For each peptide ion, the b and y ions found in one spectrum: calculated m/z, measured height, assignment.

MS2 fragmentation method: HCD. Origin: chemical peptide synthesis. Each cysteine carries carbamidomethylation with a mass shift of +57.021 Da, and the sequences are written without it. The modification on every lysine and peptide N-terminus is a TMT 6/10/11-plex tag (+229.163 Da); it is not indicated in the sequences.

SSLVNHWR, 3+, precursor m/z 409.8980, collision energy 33
175.119	320	y1
249.632	270	y3(2+)
306.654	110	y4(2+)
356.188	30	y5(2+)
361.198	460	y2
404.234	999	b2
412.730	30	y6(2+)
434.248	40	b6(2+)
498.257	390	y3
517.318	709	b3
612.300	769	y4
616.387	150	b4
711.369	90	y5
730.430	110	b5

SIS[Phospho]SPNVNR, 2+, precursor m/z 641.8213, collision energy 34
175.119	999	y1
289.162	220	y2
317.202	659	b1
388.230	100	y3
430.286	420	b2
502.273	40	y4
597.285	20	b3
599.326	609	y5
684.317	40	b4
686.358	659	y6
853.356	20	y7
895.412	60	b6
994.481	60	b7
1108.524	30	b8

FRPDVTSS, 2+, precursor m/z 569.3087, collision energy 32
106.050	30	y1
193.082	110	y2
294.130	20	y3
373.213	999	b4(2+)
377.239	20	b1
473.271	220	b6(2+)
516.787	250	b7(2+)
533.340	40	b2
605.278	40	y6
745.419	120	b4
761.379	40	y7
844.488	30	b5
945.536	60	b6

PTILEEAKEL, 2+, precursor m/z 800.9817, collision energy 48
327.223	50	b1
428.271	999	b2
541.355	509	b3
618.402	120	y3
654.439	270	b4
689.440	150	y4
783.481	240	b5
818.482	60	y5
912.524	160	b6
947.525	50	y6
983.561	60	b7
1060.609	30	y7